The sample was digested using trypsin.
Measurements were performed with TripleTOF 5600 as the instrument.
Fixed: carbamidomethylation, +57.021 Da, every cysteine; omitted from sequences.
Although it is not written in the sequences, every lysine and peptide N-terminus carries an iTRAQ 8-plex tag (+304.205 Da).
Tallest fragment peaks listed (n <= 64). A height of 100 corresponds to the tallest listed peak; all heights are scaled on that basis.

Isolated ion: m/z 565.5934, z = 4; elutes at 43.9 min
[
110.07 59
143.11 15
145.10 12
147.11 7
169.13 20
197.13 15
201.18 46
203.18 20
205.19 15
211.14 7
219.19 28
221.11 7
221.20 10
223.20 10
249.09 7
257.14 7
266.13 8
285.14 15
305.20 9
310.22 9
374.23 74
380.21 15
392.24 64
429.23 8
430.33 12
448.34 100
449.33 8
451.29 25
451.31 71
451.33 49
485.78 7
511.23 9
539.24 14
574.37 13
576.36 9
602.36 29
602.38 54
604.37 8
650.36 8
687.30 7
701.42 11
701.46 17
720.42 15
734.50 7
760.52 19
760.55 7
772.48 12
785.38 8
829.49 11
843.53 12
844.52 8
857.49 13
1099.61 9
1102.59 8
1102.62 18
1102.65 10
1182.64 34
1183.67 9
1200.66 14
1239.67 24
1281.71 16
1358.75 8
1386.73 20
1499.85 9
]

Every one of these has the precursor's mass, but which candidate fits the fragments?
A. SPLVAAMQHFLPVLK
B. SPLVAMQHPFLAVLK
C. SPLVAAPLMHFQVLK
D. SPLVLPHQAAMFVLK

Chosen: A (SPLVAAMQHFLPVLK). b and y ions matched: 12 for A, 7 for B, 7 for C and 5 for D.

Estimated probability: 0.99
Marked peaks: 451.31 y1, 760.52 y4, 829.49 y12++, 392.24 b1, 602.38 b3, 701.46 b4, 772.48 b5, 843.53 b6, 1102.62 b8, 1239.67 b9, 1386.73 b10, 1499.85 b11, 1358.75 a10, 110.07 imm(H)